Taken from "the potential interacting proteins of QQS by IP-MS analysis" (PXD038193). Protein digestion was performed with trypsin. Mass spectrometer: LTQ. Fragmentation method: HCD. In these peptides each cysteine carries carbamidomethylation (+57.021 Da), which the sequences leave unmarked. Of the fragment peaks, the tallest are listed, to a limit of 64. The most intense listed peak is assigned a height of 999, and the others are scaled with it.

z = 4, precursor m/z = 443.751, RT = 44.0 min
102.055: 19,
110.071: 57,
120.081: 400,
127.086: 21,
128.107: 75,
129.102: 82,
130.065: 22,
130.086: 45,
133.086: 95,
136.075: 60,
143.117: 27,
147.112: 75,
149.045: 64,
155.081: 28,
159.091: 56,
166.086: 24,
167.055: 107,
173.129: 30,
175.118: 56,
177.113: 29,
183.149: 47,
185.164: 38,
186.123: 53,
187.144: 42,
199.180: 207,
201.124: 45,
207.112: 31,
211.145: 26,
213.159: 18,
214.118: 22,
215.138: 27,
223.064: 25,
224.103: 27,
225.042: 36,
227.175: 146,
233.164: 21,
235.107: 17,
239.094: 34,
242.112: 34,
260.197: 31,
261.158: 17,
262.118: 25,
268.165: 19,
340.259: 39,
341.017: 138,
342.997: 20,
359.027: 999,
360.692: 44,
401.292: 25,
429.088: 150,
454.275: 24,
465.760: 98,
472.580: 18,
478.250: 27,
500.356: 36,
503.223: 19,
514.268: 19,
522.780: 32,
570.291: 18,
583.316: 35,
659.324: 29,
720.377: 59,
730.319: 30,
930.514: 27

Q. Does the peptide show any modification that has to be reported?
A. None to report.

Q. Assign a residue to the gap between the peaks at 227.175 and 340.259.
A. The difference is 113.084, which corresponds to leucine or isoleucine (L/I), residue mass 113.084.

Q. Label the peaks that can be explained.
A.
147.11 y1 +K
260.20 y2 +L
454.28 y4 +GH
583.32 y5 +E
720.38 y6 +H
360.69 y6++
930.51 y8 +PL
465.76 y8++
522.78 y9++ +N
478.25 y13+++
227.18 b2 +II
340.26 b3 +L
129.10 y1-H2O
130.09 y1-NH3
514.27 y9-NH3++
199.18 a2
224.10 PGS-H2O internal
242.11 PGS internal
268.17 LPG internal
503.22 PGSFN internal
102.06 Imm-E
110.07 Imm-H
120.08 Imm-F

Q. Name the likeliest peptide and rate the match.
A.
* IILPGSFNPLHEGHLK 99%

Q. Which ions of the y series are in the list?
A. y1, y2, y4, y5, y6, y8, y9 and y13.